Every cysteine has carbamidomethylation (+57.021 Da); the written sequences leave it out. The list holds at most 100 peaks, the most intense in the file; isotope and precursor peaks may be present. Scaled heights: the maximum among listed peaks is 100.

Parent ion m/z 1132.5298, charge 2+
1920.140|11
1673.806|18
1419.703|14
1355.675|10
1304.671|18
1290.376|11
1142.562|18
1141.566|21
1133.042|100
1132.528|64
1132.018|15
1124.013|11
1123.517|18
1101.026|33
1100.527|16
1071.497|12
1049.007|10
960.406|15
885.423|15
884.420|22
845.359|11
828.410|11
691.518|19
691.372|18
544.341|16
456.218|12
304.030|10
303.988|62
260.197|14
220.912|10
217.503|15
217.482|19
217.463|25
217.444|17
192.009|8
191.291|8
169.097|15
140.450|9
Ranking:
1. PAFGTNQEDYSSYIM(+15.99)NGIIK (confidence 90%)
Modified residues: oxidation on M15
Share of listed intensity explained: 35%
Backbone bonds with an ion: 6 of 19
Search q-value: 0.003
Protein's organism: Danio rerio
Order taken from the database: P1-A2, F3-E8, Y10-I14, N16-I18, I19-K20
Peak identities: 169.097 -> b2 | 260.197 -> y2 | 456.218 -> b5-H2O | 544.341 -> y5 | 691.372 -> y6 | 960.406 -> b9 | 1100.527 -> parent-CH4SO^2 | 1101.026 -> parent-CH4SO^2 isotope | 1123.517 -> parent-H2O^2 | 1124.013 -> parent-H2O^2 isotope | 1132.528 -> parent^2 | 1304.671 -> y11 | 1419.703 -> y12

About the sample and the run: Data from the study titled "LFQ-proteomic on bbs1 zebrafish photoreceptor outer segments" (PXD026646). The analysed material came from Danio rerio. Recorded for this sample: material: photoreceptor outer segments (retina); genotype: wild type sibling; time: adult, 5 months; extract: sucrose gradient enriched outer segments. Peptides were generated by digestion with trypsin. Mass spectrometer Q Exactive HF, fragmentation HCD.